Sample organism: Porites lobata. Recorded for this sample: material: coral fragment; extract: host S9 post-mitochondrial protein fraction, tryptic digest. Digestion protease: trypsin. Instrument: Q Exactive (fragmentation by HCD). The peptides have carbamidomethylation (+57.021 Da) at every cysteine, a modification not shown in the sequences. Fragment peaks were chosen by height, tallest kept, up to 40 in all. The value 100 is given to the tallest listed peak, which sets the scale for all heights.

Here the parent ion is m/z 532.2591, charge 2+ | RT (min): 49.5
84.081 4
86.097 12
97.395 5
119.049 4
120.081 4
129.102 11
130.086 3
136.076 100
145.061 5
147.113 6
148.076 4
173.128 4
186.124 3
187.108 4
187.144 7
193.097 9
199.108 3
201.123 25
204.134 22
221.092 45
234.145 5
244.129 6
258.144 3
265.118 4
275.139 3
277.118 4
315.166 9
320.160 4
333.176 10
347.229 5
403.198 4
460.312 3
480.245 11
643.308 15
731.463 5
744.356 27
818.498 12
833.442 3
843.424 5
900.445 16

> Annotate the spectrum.
imm K-NH3	84.08
imm F	120.08
y1-H2O	129.10
y1-NH3	130.09
imm Y	136.08
y1	147.11
internal VT-CO	173.13
y2-H2O	186.12
y2-NH3	187.11
a2	193.10
internal VT	201.12
y2	204.13
b2	221.09
internal GVT	258.14
internal TY	265.12
internal FE	277.12
y3-H2O	315.17
b3	320.16
y3	333.18
b4-H2O	403.20
y4	480.25
y5	643.31
y6	744.36
y7	843.42
y8	900.45

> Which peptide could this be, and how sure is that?
YGVTYFEGK
Reliability: 99%
Other contenders: none close

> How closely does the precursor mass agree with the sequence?
With a calculated m/z of 532.2584, the error comes to +1.3 ppm.